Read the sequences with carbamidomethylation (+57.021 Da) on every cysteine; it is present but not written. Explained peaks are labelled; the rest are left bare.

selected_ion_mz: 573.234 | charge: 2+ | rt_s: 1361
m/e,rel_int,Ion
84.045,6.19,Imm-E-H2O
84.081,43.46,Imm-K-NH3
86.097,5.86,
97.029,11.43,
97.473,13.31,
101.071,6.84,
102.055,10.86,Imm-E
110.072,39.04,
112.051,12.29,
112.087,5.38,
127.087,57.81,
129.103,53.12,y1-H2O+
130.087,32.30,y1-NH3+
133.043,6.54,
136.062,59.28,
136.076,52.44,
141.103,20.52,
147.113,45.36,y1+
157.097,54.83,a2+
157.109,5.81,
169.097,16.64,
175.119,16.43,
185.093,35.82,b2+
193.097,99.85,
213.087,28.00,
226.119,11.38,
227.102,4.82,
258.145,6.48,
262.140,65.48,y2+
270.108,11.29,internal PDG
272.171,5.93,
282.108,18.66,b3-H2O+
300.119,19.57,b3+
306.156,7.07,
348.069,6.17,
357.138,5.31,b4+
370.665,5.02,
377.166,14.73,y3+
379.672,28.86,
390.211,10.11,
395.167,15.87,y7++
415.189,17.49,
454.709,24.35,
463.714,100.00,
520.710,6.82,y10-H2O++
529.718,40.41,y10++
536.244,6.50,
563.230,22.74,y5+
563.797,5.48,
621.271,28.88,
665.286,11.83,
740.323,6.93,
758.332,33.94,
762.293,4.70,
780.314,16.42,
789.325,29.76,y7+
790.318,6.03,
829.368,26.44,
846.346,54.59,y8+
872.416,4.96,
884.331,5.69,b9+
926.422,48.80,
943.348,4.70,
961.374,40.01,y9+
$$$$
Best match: SPDGPEGEDDK
Confidence in the match: very high
Formula: C45H68N12O23; Backbone bonds with an ion: 8 of 10; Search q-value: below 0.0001; Source protein: Semaphorin-4D (Sema4d, O09126); Location: 220-230; Species: Mus musculus; Measured neutral mass: 1144.453 Da; Stretches of unproven order: P5-E6, G7-E8
Another precursor seems to contribute: GYPAHTEEDK/2 at m/z 573.76, with 621.271 [y5+], 758.332 [y6+], 829.368 [y7+], 926.422 [y8+]

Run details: Sample organism: Mus musculus. Sample details: genotype: wild type. Digestion protease: trypsin. How were the spectra acquired? On Q Exactive Plus, using HCD.